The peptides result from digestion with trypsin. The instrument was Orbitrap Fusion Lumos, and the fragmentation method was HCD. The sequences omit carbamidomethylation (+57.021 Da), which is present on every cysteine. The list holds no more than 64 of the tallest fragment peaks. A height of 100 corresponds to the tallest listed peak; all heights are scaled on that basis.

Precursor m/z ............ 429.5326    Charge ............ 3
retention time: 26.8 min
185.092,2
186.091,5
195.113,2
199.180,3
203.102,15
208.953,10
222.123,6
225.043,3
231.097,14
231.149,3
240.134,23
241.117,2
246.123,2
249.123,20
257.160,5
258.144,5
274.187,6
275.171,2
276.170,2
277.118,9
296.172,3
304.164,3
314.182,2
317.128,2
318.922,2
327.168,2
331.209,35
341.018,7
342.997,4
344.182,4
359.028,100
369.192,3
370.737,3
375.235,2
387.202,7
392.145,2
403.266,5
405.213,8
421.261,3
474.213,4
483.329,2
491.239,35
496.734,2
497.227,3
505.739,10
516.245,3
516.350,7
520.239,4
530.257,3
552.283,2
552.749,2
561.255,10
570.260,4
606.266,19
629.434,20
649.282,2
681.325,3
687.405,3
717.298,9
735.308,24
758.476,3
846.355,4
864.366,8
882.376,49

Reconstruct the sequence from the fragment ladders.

At charge 3+, a precursor m/z of 429.5326 gives a neutral mass of 1285.576 Da.

Take water plus a proton (19.018) as the start and read the y series from the C-terminus:
y2 274.187: +255.169 = possibly R + V
y3 331.209: +57.022 = G
y4 491.239: +160.030 = C(+57.02)
y5 606.266: +115.027 = D
y6 735.308: +129.042 = E
y7 882.376: +147.068 = F
What remains between the final y ion and the whole peptide (MH+)? 404.21 = a gap, not read here

The b series is read from the N-terminus and starts from a proton (1.007):
b2 277.118: +276.111 = possibly E + F
b3 405.213: +128.095 = K
b4 552.283: +147.070 = F
b5 681.325: +129.042 = E

These steps get as far as <gap 276.111>KFEDCG<gap 255.169>, leaving the gaps open.

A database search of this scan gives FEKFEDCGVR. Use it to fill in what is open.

276.111 = FE (calculated 276.111)
255.169 = VR (calculated 255.170)
The peptide's calculated mass is 1285.576 Da.

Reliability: very strong
Annotated peaks: 240.134 EK-H2O internal, 246.123 y4 2+, 249.123 a2, 257.160 y2-NH3, 258.144 EK internal, 274.187 y2, 276.170 KF internal, 277.118 b2, 314.182 y3-NH3, 317.128 CGV internal, 331.209 y3, 387.202 b3-H2O, 392.145 FED internal, 405.213 b3, 474.213 y4-NH3, 491.239 y4, 496.734 y8-H2O 2+, 497.227 y8-NH3 2+, 505.739 y8 2+, 520.239 KFED internal, 552.283 b4, 561.255 y9-H2O 2+, 570.260 y9 2+, 606.266 y5, 681.325 b5, 717.298 y6-H2O, 735.308 y6, 864.366 y7-H2O, 882.376 y7